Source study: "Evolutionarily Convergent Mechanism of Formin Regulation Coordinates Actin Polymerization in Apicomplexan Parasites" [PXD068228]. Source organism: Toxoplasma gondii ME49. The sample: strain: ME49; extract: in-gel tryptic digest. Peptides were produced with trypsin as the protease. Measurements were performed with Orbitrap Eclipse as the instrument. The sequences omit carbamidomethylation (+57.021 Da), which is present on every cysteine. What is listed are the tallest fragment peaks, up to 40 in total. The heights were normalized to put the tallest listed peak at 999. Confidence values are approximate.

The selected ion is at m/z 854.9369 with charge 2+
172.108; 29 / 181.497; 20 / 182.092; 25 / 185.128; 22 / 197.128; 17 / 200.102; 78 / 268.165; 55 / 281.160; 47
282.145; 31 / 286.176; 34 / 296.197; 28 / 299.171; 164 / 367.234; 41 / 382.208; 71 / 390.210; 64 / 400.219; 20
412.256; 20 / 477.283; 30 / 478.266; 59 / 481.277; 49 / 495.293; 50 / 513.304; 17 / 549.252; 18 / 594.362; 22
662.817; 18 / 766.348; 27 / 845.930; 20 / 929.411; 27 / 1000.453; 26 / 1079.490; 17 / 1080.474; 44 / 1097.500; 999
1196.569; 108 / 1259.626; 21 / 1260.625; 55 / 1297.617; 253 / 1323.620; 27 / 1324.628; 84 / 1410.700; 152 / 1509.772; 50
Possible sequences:
- QAVITVPAYFNDSQR	almost certain, 99%
Monoisotopic mass: 1707.8580 Da | Mass error: +0.7 ppm | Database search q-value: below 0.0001 | From protein: Heat shock protein (TGME49_251780, A0A125YYP6) | Location: 242-256 | Protein's organism: Toxoplasma gondii | Order taken from the database: Q1-A2, F10-D12, S13-R15
Ions assigned: 390.210 y3 +SQR; 766.348 y6 +FND; 929.411 y7 +Y; 1000.453 y8 +A; 1097.500 y9 +P; 549.252 y9 2+; 1196.569 y10 +V; 1297.617 y11 +T; 1410.700 y12 +I; 1509.772 y13 +V; 200.102 b2 +QA; 299.171 b3 +V; 412.256 b4 +I; 513.304 b5 +T; 1079.490 y9-H2O; 1080.474 y9-NH3; 182.092 b2-H2O; 281.160 b3-H2O; 282.145 b3-NH3; 495.293 b5-H2O; 594.362 b6-H2O; 172.108 a2; 845.930 prec-H2O 2+; 197.128 int VP; 268.165 int VPA